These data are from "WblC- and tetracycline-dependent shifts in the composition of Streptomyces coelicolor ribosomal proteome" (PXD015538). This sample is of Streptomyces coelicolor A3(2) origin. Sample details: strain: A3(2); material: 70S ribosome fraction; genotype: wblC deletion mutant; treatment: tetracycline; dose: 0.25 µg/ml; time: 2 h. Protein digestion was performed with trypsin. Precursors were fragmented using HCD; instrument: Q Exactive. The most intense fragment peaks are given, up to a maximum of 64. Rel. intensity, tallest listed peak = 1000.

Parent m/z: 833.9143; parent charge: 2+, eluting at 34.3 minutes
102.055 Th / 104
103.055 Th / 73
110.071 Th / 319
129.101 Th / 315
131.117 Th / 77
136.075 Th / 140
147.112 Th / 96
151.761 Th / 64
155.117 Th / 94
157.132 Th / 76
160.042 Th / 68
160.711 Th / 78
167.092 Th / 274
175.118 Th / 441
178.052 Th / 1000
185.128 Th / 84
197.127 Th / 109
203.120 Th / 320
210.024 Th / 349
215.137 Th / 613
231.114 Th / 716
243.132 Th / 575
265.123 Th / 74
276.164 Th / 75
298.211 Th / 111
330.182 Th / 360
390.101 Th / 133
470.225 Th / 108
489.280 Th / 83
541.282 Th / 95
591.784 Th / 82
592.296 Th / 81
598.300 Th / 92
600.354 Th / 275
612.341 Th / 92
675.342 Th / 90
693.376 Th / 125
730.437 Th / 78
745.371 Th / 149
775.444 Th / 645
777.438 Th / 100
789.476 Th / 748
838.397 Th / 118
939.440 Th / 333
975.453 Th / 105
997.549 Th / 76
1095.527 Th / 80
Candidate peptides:
1. ELLESGVH(+57.02)FGHQTR (0.90)
Mods: carbamidomethylation on H8; Intensity explained: 30%; Bond coverage: 9 of 13; Protein: Small ribosomal subunit protein uS2 (rpsB, O31212); Protein positions: 8-21; Measured neutral mass: 1665.814 Da
Peak assignments:
102.055	a1
110.071	imm. H
175.118	y1
215.137	a2
243.132	b2
276.164	y2
470.225	y7^2+
541.282	y4
591.784	y10^2+
598.300	y5
745.371	y6
939.440	y7
1095.527	y9